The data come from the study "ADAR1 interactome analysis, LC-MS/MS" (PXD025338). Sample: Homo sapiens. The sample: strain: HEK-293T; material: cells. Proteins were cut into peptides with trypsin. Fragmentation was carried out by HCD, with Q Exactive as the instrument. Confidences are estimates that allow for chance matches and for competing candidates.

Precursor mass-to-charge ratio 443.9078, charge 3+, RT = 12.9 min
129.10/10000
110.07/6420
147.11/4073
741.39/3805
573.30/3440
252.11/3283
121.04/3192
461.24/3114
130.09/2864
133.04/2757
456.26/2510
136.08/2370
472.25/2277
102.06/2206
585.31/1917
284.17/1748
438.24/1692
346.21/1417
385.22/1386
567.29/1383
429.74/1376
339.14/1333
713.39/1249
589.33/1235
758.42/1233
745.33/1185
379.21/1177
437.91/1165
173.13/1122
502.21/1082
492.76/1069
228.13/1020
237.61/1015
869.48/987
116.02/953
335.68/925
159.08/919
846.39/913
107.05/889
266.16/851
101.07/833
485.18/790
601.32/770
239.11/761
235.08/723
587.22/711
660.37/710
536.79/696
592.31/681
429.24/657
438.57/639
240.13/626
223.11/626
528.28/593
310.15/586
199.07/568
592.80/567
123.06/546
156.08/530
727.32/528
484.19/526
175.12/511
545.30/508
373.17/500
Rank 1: SIRDTPAKN(+0.98)AQK
Confidence in the match: almost certain
Modified residues: deamidation on N9; Mass error: -2.4 ppm; Matched intensity: 48%; Cleavages seen: 8 of 11; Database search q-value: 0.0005; Source protein: Nucleophosmin (NPM1, P06748); Position in protein: 195-206; Taxon: Homo sapiens; Stretches of unproven order: S1-D4
Fragment ions: 147.11: y1 | 346.21: y3 | 461.24: y4 | 589.33: y5 | 660.37: y6 | 379.21: y7++ | 429.74: y8++ | 472.25: b4 | 573.30: b5 | 335.68: b6++ | 741.39: b7 | 869.48: b8 | 492.76: b9++ | 528.28: b10++ | 592.31: b11++ | 129.10: y1-H2O | 130.09: y1-NH3 | 173.13: a2 | 545.30: a5 | 713.39: a7 | 437.91: precursor-H2O+++ | 385.22: int. IRD | 101.07: Q immonium | 438.24: precursor-H2O+++ isotope